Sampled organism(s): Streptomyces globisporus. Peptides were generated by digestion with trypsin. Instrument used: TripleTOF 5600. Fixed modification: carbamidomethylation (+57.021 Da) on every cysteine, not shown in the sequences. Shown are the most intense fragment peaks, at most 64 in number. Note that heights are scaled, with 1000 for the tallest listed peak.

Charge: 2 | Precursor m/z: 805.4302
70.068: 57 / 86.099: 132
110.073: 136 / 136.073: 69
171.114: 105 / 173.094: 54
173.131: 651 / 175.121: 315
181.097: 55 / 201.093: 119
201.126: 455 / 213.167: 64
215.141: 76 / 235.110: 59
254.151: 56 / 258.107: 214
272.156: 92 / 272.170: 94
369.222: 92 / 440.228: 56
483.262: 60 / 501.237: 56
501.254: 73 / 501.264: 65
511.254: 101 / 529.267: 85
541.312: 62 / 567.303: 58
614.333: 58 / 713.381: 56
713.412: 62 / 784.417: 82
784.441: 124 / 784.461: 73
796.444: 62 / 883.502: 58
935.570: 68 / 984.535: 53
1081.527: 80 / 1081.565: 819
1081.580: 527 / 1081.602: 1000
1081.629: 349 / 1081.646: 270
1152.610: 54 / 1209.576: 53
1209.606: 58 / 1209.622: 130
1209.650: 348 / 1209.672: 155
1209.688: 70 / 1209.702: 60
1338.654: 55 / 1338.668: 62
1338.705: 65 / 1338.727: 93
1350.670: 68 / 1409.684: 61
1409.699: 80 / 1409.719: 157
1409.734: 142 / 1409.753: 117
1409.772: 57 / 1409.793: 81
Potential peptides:
1) TVAEGAPTVAVLYYR (near certain, 99%)
Modified residues: none
Formula: C74H116N18O22
Bonds covered: 11 of 14
From protein: Aerobic cobaltochelatase CobN subunit (EC) (SGL43_03767, A0ABN8V573)
Location: 147-161
Neutral mass: 1608.846 Da
Order not fixed by the main ion series: T1-V2, G5-A6
Peaks accounted for:
70.068: 57 imm. P / 86.099: 132 imm. L/I
110.073: 136 unassigned / 136.073: 69 imm. Y
171.114: 105 int VA / 173.094: 54 unassigned
173.131: 651 a2 / 175.121: 315 y1
181.097: 55 unassigned / 201.093: 119 unassigned
201.126: 455 b2 / 213.167: 64 unassigned
215.141: 76 unassigned / 235.110: 59 unassigned
254.151: 56 b3-H2O / 258.107: 214 unassigned
272.156: 92 b3 / 272.170: 94 unassigned
369.222: 92 unassigned / 440.228: 56 unassigned
483.262: 60 unassigned / 501.237: 56 unassigned
501.254: 73 y3 / 501.264: 65 unassigned
511.254: 101 b6-H2O / 529.267: 85 b6
541.312: 62 y9++ / 567.303: 58 unassigned
614.333: 58 y4 / 713.381: 56 unassigned
713.412: 62 y5 / 784.417: 82 unassigned
784.441: 124 y6 / 784.461: 73 unassigned
796.444: 62 p-H2O++ / 883.502: 58 y7
935.570: 68 unassigned / 984.535: 53 y8
1081.527: 80 unassigned / 1081.565: 819 unassigned
1081.580: 527 unassigned / 1081.602: 1000 y9
1081.629: 349 unassigned / 1081.646: 270 unassigned
1152.610: 54 unassigned / 1209.576: 53 unassigned
1209.606: 58 unassigned / 1209.622: 130 unassigned
1209.650: 348 unassigned / 1209.672: 155 y11
1209.688: 70 unassigned / 1209.702: 60 unassigned
1338.654: 55 unassigned / 1338.668: 62 unassigned
1338.705: 65 y12 / 1338.727: 93 unassigned
1350.670: 68 unassigned / 1409.684: 61 unassigned
1409.699: 80 unassigned / 1409.719: 157 unassigned
1409.734: 142 y13 / 1409.753: 117 unassigned
1409.772: 57 unassigned / 1409.793: 81 unassigned